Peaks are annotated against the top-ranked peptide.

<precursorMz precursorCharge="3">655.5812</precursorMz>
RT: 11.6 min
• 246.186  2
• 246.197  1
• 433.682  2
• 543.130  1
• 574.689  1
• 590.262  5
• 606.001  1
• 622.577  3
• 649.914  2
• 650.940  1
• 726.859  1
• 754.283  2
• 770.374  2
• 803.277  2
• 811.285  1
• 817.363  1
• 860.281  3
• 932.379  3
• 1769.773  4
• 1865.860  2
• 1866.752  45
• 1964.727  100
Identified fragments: 246.186 (y2 +VK); 817.363 (y7); 932.379 (y8 +D); 433.682 (b6²⁺); 574.689 (b8²⁺ +S[Phospho]D); 860.281 (b13²⁺); 811.285 (b13-H3PO4²⁺); 649.914 (precursor-NH3³⁺); 1964.727 (precursor)
Candidate: RES[Phospho]RQES[Phospho]DPEDDDVK
Confidence: 90%
Other contenders: nothing close
PTMs: phosphorylation on S3 and phosphorylation on S7; Molecular formula: C70H115N23O39P2; Calculated monoisotopic mass: 1963.7198 Da; Mass error: +1.0 ppm; From protein: Pinin (PNN, Q9H307); Protein's organism: Homo sapiens; Residues the ladder does not order: R1-E6, P9-D13, V14-K15

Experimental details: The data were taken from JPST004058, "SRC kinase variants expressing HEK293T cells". The sample is from Homo sapiens. Conditions of this sample: strain: HEK293T; material: cell lysate; extract: TiO2 phosphopeptide enrichment. Peptides were produced with trypsin as the protease.